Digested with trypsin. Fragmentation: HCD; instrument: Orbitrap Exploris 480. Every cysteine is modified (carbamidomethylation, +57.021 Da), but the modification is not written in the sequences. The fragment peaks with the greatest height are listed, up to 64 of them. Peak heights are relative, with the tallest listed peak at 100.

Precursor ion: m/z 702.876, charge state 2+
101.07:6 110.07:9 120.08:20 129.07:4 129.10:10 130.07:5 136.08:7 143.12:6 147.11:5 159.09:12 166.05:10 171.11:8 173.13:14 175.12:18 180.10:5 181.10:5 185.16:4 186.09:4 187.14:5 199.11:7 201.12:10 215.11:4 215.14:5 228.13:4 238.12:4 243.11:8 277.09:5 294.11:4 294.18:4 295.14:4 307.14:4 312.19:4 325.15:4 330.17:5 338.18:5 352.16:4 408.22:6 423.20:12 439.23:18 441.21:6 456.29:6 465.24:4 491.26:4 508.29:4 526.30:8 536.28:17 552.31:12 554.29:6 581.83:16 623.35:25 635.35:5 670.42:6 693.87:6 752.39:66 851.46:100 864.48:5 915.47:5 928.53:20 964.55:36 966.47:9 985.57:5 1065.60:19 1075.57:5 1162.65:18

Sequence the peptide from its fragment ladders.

Neutral mass 1403.737 Da (precursor m/z 702.876, 2+).

In the y series, reading runs from the C-terminus and begins at water plus a proton (19.018):
y1 175.12: +156.10 = R
y2 338.18: +163.06 = Y
y3 439.23: +101.05 = T
y4 552.31: +113.08 = L/I
y5 623.35: +71.04 = A
y6 752.39: +129.04 = E
y7 851.46: +99.07 = V
y8 964.55: +113.09 = L/I
y9 1065.60: +101.05 = T
y10 1162.65: +97.05 = P
Delta mass, final y ion to intact peptide (MH+): 242.09 = a mass that would fit N + Q

Stepping through the b ions from the N-terminus, beginning from a proton (1.007):
b ion 129.07: +128.06 = a mass that would fit Q, or A + G
b ion 186.09: +57.02 = G
b ion 243.11: +57.02 = G
b ion 441.21: +198.10 = a mass that would fit P + T
b ion 554.29: +113.08 = L/I

Putting the steps together: [gap 128.06]GGPTLVEALTYR. This is not a full sequence. Read L as L or I.

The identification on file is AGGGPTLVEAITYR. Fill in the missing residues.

The gap of 128.06 is AG, calculated 128.059.
Calculated mass 1403.741 Da; observed 1403.737 Da.

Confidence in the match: 99%
Explained peaks:
- 101.07: a2
- 129.07: b2
- 136.08: imm. Y
- 171.11: int(PT-CO)
- 175.12: y1
- 181.10: int(PT-H2O)
- 186.09: b3
- 187.14: int(TL-CO)
- 199.11: int(PT)
- 215.11: a4
- 215.14: int(TL)
- 243.11: b4
- 294.18: int(PTL-H2O)
- 312.19: int(PTL)
- 338.18: y2
- 423.20: b6-H2O
- 439.23: y3
- 441.21: b6
- 526.30: a7
- 536.28: b7-H2O
- 552.31: y4
- 554.29: b7
- 581.83: y10(2+)
- 623.35: y5
- 635.35: b8-H2O
- 693.87: parent-H2O(2+)
- 752.39: y6
- 851.46: y7
- 964.55: y8
- 1065.60: y9
- 1162.65: y10